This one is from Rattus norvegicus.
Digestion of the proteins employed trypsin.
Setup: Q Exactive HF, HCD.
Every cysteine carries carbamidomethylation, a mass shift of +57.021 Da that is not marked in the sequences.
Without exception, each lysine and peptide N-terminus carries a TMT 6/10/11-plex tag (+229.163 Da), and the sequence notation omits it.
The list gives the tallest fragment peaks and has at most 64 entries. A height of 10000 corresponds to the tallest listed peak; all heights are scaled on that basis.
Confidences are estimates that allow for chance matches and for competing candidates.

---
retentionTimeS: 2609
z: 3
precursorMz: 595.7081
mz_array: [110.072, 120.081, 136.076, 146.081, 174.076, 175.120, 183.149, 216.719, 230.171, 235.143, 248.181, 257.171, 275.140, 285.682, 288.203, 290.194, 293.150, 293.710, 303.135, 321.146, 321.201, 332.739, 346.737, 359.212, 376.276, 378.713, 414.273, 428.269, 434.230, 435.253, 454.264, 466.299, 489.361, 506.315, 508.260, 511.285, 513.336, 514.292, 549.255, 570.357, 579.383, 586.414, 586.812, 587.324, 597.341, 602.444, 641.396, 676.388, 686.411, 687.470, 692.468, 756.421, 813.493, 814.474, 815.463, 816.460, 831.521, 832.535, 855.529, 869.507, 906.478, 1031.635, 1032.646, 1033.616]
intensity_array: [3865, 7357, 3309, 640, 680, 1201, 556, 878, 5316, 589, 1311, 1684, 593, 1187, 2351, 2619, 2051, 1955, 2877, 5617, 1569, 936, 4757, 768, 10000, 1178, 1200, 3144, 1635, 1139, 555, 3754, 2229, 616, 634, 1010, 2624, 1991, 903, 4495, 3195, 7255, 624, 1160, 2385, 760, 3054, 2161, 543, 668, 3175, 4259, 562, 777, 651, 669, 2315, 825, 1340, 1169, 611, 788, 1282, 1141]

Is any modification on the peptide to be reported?
No.

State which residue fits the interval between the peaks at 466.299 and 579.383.
The gap is 113.084, which matches leucine or isoleucine (L/I), residue mass 113.084.

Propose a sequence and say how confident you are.
1. VHILYVGSTPLK (prob. 99%)

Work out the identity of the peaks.
376.28: y1 +K, 489.36: y2 +L, 586.41: y3 +P, 293.71: y3^2+, 831.52: y6 +GST, 466.30: b2 +VH, 579.38: b3 +I, 290.19: b3^2+, 692.47: b4 +L, 346.74: b4^2+, 855.53: b5 +Y, 428.27: b5^2+, 506.32: b7^2+ +VG, 110.07: imm H, 136.08: imm Y, 230.17: whole tag

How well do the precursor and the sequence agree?
With a calculated m/z of 595.7061, the error comes to +3.3 ppm.

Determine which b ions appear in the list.
b2, b3, b4, b5 and b7.